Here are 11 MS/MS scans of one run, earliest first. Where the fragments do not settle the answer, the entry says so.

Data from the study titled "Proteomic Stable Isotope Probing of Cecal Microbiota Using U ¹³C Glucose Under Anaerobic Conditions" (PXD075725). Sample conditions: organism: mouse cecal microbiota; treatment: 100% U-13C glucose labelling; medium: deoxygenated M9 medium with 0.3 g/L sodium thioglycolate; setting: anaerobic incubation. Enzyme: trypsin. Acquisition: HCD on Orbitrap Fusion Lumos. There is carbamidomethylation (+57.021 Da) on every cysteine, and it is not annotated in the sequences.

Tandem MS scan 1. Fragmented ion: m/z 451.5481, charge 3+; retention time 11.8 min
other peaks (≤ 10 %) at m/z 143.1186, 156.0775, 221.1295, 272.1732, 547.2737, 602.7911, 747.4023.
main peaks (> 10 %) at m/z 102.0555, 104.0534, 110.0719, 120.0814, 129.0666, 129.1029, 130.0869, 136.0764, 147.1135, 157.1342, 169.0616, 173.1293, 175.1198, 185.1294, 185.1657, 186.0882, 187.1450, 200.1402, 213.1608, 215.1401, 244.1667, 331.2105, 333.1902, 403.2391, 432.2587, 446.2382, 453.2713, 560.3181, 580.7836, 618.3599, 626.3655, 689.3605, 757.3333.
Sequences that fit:
- MQTNMESEVKR (prob. 90%)
Error: +0.0 ppm; Bonds covered: 4 of 10; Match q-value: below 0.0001
Identified fragments:
102.0555,E immonium
104.0534,M immonium
175.1198,y1
547.2737,y9^2
602.7911,y10-17^2
618.3599,y5
747.4023,y6

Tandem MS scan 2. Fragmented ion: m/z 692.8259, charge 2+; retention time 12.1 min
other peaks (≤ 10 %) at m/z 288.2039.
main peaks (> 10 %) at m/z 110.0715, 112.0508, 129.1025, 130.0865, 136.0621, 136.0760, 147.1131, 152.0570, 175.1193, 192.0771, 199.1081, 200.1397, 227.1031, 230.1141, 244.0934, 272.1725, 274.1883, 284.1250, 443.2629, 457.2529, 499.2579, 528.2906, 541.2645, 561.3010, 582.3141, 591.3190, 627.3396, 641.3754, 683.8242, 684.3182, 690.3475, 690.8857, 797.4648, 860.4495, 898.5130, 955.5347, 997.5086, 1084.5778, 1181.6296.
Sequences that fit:
- NSADHGLESAEVR (prob. 99%)
Error: -0.4 ppm; Bonds covered: 6 of 12; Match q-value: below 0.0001
Identified fragments:
110.0715,H immonium
175.1193,y1
274.1883,y2
499.2579,y9^2
561.3010,y5
683.8242,prec-18^2
684.3182,prec-17^2
690.3475,y6
860.4495,y8
997.5086,y9

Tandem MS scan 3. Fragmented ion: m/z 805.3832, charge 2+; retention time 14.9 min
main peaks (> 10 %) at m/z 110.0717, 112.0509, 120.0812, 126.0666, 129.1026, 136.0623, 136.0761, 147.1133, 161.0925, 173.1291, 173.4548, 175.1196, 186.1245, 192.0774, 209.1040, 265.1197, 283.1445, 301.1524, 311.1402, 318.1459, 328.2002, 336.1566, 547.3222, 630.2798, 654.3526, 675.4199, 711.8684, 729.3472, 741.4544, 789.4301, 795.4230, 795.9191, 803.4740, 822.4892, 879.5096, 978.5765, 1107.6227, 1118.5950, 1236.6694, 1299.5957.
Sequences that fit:
- AHDNFYKTDETLR (prob. 60%)
Identified fragments:
110.0717,H immonium
120.0812,F immonium
136.0761,Y immonium
175.1196,y1
209.1040,b2

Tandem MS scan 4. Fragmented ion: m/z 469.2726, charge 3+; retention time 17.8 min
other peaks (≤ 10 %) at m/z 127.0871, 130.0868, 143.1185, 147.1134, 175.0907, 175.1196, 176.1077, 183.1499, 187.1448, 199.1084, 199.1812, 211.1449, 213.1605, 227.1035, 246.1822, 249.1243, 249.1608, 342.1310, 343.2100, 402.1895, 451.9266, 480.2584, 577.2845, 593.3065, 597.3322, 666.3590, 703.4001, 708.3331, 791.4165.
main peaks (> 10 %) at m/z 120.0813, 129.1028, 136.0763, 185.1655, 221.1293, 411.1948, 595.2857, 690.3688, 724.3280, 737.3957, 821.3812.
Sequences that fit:
- VIAGAYKGTVAEVK (prob. 90%)
Error: -1.2 ppm; Bonds covered: 3 of 13; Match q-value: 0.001
Identified fragments:
129.1028,y1-18
130.0868,y1-17
136.0763,Y immonium
147.1134,y1
185.1655,a2
213.1605,b2
246.1822,y2
343.2100,b7-18^2
597.3322,y12^2
Further peaks fit a co-eluting peptide: IPEDSFAR/2 at m/z 467.73, with y1 175.1196, b2 211.1449, y4 480.2584, y5 595.2857, y6 724.3280, y7 821.3812

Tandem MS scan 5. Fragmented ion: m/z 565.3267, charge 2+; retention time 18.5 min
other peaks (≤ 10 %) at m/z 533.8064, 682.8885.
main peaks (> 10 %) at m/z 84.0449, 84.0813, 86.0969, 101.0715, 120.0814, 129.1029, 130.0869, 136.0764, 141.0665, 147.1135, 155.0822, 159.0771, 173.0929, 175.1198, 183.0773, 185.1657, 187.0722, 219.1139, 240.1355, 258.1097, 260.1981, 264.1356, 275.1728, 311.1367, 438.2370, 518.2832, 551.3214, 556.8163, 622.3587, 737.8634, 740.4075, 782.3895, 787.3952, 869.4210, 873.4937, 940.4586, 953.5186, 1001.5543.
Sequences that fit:
- KQELIEEIK (prob. 99%)
Error: -0.2 ppm; Bonds covered: 5 of 8; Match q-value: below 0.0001
Identified fragments:
84.0449,E-18 immonium
84.0813,K-17 immonium
86.0969,L/I immonium
101.0715,Q immonium
129.1029,y1-18
130.0869,y1-17
147.1135,y1
240.1355,b2-17
260.1981,y2
518.2832,y4
556.8163,prec-17^2
873.4937,y7
1001.5543,y8
Further peaks fit a co-eluting peptide: DAASCALYGAK/2 at m/z 563.76, with b2 187.0722, b3 258.1097, y3 275.1728, y4 438.2370, y5 551.3214, y6 622.3587, y7 782.3895, y8 869.4210, y9 940.4586

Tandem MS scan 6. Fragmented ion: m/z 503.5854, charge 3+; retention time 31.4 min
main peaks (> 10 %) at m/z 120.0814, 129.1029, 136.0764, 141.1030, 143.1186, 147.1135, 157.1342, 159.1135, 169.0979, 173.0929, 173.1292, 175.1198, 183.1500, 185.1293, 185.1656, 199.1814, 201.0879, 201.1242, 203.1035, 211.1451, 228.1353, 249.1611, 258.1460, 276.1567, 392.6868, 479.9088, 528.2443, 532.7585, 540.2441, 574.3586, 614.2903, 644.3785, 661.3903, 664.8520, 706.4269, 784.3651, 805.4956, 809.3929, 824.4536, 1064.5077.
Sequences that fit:
- APIYPYYLHDEK (prob. 99%)
Error: -0.2 ppm; Bonds covered: 7 of 11; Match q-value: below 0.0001
Identified fragments:
129.1029,y1-18
136.0764,Y immonium
141.1030,a2
147.1135,y1
169.0979,b2
258.1460,y2-18
276.1567,y2
479.9088,y11^3
528.2443,y4
532.7585,y8^2
614.2903,y9^2
1064.5077,y8

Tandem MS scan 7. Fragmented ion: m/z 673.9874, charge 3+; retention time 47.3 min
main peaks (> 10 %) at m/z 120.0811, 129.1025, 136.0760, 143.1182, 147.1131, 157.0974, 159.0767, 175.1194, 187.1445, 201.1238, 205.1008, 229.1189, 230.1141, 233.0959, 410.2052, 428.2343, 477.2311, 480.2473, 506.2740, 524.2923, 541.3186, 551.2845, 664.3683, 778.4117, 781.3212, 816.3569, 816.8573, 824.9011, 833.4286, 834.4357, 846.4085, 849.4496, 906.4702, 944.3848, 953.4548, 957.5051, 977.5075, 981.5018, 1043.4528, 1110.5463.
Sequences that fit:
- KYGMEGDYVAGANIAGFEK (prob. 99%)
Error: -0.2 ppm; Bonds covered: 10 of 18; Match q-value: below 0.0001
Identified fragments:
120.0811,F immonium
129.1025,y1-18
136.0760,Y immonium
147.1131,y1
480.2473,y4
551.2845,y5
664.3683,y6
778.4117,y7
781.3212,b7
849.4496,y8
906.4702,y9
944.3848,b8
977.5075,y10
1043.4528,b9

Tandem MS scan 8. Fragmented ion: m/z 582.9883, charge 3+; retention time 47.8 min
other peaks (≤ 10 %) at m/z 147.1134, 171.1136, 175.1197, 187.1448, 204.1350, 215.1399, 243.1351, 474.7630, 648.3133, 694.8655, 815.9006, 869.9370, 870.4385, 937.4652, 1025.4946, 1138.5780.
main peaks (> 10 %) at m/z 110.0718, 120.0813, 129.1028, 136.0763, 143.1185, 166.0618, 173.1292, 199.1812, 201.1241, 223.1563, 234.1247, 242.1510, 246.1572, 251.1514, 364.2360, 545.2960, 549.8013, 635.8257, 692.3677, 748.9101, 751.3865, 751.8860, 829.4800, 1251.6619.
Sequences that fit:
- IHLLGDIERIPEDAR (prob. 90%)
Error: +0.4 ppm; Bonds covered: 7 of 14; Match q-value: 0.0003
Identified fragments:
110.0718,H immonium
143.1185,int(LG-28)
171.1136,int(LG)
175.1197,y1
215.1399,int(IE-28)
223.1563,a2
243.1351,int(IE)
246.1572,y2
251.1514,b2
364.2360,b3
545.2960,y14^3
549.8013,y9^2
635.8257,y11^2
692.3677,y12^2
748.9101,y13^2

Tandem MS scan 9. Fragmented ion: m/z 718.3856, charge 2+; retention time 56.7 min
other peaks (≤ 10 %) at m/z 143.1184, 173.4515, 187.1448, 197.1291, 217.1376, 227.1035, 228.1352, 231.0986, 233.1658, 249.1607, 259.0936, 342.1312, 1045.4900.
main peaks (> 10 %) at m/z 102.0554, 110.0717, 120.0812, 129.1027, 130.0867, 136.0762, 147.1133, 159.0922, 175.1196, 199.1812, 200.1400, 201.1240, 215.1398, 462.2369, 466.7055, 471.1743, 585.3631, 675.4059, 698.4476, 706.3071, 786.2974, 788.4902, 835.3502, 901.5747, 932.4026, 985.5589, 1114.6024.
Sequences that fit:
- MGNTMLLATVVSAK (prob. 90%)
Error: -0.6 ppm; Bonds covered: 4 of 13; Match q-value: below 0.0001
Identified fragments:
129.1027,y1-18
130.0867,y1-17
147.1133,y1
200.1400,y2-18
201.1240,y2-17
675.4059,y7
788.4902,y8
901.5747,y9

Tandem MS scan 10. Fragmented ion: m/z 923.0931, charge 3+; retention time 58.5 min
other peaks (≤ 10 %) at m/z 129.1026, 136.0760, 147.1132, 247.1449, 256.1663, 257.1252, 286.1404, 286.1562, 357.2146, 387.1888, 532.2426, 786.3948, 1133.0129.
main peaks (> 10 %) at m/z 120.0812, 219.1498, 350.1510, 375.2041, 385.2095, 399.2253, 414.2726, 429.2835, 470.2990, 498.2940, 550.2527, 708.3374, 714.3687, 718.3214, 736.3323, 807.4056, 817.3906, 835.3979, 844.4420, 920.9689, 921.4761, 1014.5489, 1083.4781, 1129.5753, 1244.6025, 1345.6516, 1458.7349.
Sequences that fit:
- FVQQVDVLDCLGCGNCVDVCPGKK (prob. 90%)
Error: -0.8 ppm; Bonds covered: 6 of 23; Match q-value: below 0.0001
Identified fragments:
120.0812,F immonium
129.1026,y1-18
147.1132,y1
219.1498,a2
247.1449,b2
375.2041,b3
429.2835,y4
1083.4781,y19^2
1133.0129,y20^2

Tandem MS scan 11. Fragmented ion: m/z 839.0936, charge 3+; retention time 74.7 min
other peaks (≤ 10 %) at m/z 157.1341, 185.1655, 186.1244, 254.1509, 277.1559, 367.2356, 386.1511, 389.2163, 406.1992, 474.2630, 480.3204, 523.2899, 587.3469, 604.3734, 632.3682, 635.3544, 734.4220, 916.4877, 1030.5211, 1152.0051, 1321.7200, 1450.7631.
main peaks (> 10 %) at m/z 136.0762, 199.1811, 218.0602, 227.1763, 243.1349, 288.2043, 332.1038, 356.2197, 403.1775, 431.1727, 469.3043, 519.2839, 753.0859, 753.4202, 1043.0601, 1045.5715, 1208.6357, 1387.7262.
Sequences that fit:
- GCNVPGVILSMPFISPKDEADIR (prob. 90%)
Error: -0.8 ppm; Bonds covered: 7 of 22; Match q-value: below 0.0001
Identified fragments:
218.0602,b2
254.1509,int(VPG)
288.2043,y2
332.1038,b3
367.2356,int(PGVI)
403.1775,a4
431.1727,b4
480.3204,int(PGVIL)
916.4877,y16^2
1030.5211,y9
1043.0601,y19^2
1387.7262,y12